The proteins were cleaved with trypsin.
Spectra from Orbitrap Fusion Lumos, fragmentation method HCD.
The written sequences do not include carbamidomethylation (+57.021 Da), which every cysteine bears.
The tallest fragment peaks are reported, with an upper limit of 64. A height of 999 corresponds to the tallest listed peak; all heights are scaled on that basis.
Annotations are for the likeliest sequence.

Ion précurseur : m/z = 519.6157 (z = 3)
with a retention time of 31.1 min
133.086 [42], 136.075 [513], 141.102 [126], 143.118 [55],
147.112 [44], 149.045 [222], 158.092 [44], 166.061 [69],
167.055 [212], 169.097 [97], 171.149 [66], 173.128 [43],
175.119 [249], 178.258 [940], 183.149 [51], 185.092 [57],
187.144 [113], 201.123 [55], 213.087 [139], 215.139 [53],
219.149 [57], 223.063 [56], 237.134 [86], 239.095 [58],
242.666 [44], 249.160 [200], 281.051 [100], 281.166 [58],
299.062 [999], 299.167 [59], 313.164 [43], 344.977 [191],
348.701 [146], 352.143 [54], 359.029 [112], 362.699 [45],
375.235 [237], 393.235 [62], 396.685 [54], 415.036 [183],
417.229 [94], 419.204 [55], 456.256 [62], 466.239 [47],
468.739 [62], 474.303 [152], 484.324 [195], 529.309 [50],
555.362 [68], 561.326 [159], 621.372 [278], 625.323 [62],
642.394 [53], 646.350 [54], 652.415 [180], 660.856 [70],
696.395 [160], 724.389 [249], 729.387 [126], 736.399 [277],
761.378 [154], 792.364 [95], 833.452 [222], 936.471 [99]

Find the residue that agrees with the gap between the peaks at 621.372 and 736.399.
Taking the difference yields 115.027, in agreement with aspartate (D), residue mass 115.027.

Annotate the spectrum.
[(175.119, "y1"), (375.235, "y3"), (474.303, "y4"), (621.372, "y5"), (736.399, "y6"), (833.452, "y7"), (417.229, "y7^2"), (660.856, "y11^2"), (729.387, "y12^2"), (237.134, "b2"), (393.235, "b3"), (561.326, "b5"), (281.166, "b5^2"), (724.389, "b6"), (362.699, "b6^2"), (936.471, "b8"), (468.739, "b8^2"), (158.092, "y1-NH3"), (696.395, "a6"), (136.075, "immonium Y")]

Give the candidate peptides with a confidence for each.
1. VHRPAYPDFVSIR (prob. 99%)

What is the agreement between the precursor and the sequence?
With a calculated m/z of 519.6159, the error comes to -0.4 ppm.